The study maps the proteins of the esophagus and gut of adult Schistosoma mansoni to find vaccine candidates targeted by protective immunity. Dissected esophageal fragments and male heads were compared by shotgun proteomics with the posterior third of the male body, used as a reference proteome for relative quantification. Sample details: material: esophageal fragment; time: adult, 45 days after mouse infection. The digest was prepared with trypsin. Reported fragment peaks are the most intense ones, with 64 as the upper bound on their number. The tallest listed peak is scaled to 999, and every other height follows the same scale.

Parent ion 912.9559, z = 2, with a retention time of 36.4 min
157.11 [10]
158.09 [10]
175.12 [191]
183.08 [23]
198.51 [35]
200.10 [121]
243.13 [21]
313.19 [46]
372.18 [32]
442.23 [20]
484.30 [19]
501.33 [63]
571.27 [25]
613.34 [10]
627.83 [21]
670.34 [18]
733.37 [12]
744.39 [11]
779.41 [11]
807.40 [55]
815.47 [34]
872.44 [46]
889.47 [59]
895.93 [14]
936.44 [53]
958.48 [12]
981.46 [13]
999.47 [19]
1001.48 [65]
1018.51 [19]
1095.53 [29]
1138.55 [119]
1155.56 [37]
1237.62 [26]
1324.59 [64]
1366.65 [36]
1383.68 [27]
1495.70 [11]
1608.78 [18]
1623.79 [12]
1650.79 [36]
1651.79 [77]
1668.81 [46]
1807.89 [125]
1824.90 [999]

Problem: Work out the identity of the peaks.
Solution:
m/z 175.12: y1
m/z 501.33: y4
m/z 889.47: y7
m/z 1018.51: y8
m/z 1155.56: y9
m/z 627.83: y10^2
m/z 1383.68: y11
m/z 200.10: b2
m/z 313.19: b3
m/z 442.23: b4
m/z 571.27: b5
m/z 670.34: b6
m/z 807.40: b7
m/z 936.44: b8
m/z 1324.59: b11
m/z 1650.79: b14
m/z 157.11: y1-H2O
m/z 158.09: y1-NH3
m/z 484.30: y4-NH3
m/z 613.34: y5-NH3
m/z 744.39: y6-NH3
m/z 872.44: y7-NH3
m/z 1001.48: y8-NH3
m/z 1138.55: y9-NH3
m/z 1237.62: y10-NH3
m/z 1366.65: y11-NH3
m/z 1495.70: y12-NH3
m/z 1608.78: y13-NH3
m/z 183.08: b2-NH3
m/z 779.41: a7
m/z 1824.90: parent
m/z 243.13: int LE
m/z 372.18: int LEE

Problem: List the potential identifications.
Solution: AQLEEVHEQMEGLRR (almost certain)

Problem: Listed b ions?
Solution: b2, b3, b4, b5, b6, b7, b8, b11 and b14.

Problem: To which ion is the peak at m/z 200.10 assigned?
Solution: m/z 200.10: b2, the first 2 residues (AQ), charge 1+.

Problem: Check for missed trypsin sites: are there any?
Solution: Missed cleavage count: 1; located after R14.

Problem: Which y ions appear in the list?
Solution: y1, y4, y7, y8, y9, y10 and y11.